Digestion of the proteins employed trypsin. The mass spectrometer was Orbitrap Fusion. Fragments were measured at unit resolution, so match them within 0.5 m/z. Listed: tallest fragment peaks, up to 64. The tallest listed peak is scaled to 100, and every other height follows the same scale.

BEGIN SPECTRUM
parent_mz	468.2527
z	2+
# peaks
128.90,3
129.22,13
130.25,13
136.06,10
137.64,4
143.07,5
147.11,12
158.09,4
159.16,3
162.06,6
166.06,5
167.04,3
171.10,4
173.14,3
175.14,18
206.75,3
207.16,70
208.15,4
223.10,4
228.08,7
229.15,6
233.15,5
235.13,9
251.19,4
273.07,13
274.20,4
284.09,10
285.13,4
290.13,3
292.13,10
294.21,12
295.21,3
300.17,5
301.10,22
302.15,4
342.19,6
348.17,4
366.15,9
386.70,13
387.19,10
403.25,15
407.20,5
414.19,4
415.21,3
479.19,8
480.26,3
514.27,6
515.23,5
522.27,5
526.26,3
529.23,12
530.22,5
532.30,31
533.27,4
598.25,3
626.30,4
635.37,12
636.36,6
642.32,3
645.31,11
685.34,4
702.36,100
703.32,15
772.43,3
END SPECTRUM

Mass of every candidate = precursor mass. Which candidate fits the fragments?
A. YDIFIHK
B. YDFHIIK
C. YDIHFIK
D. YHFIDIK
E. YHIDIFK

YHIDIFK, labeled E.

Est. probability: 0.99
Peak annotations:
ion	m/z
b2	301.10
y6^2	386.70
a2	273.07
y1	147.11
y2	294.21
b4	529.23
y5	635.37
b2-NH3	284.09
y5+i	636.36
y4	522.27
b4+i	530.22
y3	407.20
b3	414.19
b5	642.32
y6	772.43